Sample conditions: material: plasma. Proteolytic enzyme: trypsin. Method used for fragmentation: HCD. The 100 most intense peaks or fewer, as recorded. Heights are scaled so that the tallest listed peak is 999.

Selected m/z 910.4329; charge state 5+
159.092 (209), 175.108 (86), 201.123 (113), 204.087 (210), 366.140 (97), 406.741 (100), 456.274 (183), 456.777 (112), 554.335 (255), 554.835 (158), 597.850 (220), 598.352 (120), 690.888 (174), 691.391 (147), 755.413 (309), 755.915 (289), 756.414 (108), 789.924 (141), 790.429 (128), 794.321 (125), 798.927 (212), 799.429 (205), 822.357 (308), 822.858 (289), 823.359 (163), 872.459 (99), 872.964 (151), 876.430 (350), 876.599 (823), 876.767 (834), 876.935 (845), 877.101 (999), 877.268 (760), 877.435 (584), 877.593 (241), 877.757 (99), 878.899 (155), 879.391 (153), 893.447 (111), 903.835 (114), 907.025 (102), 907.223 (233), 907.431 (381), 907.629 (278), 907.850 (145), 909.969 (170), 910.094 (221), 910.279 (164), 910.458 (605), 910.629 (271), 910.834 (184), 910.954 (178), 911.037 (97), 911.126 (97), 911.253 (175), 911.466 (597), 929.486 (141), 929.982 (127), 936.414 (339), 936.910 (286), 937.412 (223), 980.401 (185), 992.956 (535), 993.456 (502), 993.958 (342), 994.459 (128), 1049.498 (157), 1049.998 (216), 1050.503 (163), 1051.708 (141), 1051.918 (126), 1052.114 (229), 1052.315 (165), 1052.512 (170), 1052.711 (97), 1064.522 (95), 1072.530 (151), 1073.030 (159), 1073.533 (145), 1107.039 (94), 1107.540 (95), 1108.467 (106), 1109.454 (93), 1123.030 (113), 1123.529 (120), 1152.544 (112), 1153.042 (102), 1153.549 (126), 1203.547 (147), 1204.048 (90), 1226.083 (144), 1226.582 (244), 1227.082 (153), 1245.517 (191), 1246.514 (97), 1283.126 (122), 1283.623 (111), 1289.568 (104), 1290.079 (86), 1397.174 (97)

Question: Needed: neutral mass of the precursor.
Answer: The value is 4547.128 Da, the product of (m/z − 1.00728) and 5.

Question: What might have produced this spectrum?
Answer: RVVRATEVPVSWESFNNGDC(+57.02)FILDLGNNIHQWC(+57.02)GSNSNR (near certain, 99%)

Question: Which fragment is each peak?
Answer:
| m/z | ion |
|---|---|
| 794.321 | y(7) |
| 980.401 | y(8) |
| 1108.467 | y(9) |
| 1245.517 | y(10) |
| 822.357 | y(14)++ |
| 878.899 | y(15)++ |
| 936.414 | y(16)++ |
| 992.956 | y(17)++ |
| 1049.498 | y(18)++ |
| 1123.030 | y(19)++ |
| 406.741 | b(7)++ |
| 456.274 | b(8)++ |
| 554.335 | b(10)++ |
| 597.850 | b(11)++ |
| 690.888 | b(12)++ |
| 755.413 | b(13)++ |
| 798.927 | b(14)++ |
| 872.459 | b(15)++ |
| 929.486 | b(16)++ |
| 1072.530 | b(19)++ |
| 1152.544 | b(20)++ |
| 1226.083 | b(21)++ |
| 789.924 | b(14)-H2O++ |
| 907.025 | parent-NH3^5 |
| 159.092 | Imm-W |
| 456.777 | b(8)++ isotope |
| 554.835 | b(10)++ isotope |
| 598.352 | b(11)++ isotope |
| 691.391 | b(12)++ isotope |
| 755.915 | b(13)++ isotope |
| 756.414 | b(13)++ 2nd isotope |
| 790.429 | b(14)-H2O++ isotope |
| 799.429 | b(14)++ isotope |
| 822.858 | y(14)++ isotope |
| 823.359 | y(14)++ 2nd isotope |
| 872.964 | b(15)++ isotope |
| 907.223 | parent-NH3^5 isotope |
| 907.431 | parent-NH3^5 2nd isotope |
| 907.629 | parent-NH3^5 3rd isotope |
| 929.982 | b(16)++ isotope |
| 936.910 | y(16)++ isotope |
| 937.412 | y(16)++ 2nd isotope |
| 993.456 | y(17)++ isotope |
| 993.958 | y(17)++ 2nd isotope |
| 994.459 | y(17)++ 3rd isotope |
| 1049.998 | y(18)++ isotope |
| 1050.503 | y(18)++ 2nd isotope |
| 1073.030 | b(19)++ isotope |
| 1073.533 | b(19)++ 2nd isotope |
| 1123.529 | y(19)++ isotope |
| 1153.042 | b(20)++ isotope |
| 1153.549 | b(20)++ 2nd isotope |
| 1226.582 | b(21)++ isotope |
| 1227.082 | b(21)++ 2nd isotope |
| 1246.514 | y(10) isotope |

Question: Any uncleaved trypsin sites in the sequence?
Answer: Total missed: 2 (after R1 and R4).

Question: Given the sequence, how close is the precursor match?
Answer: Calculated m/z 910.4322 implies an error of +0.7 ppm.

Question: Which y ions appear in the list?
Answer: y7, y8, y9, y10, y14, y15, y16, y17, y18 and y19.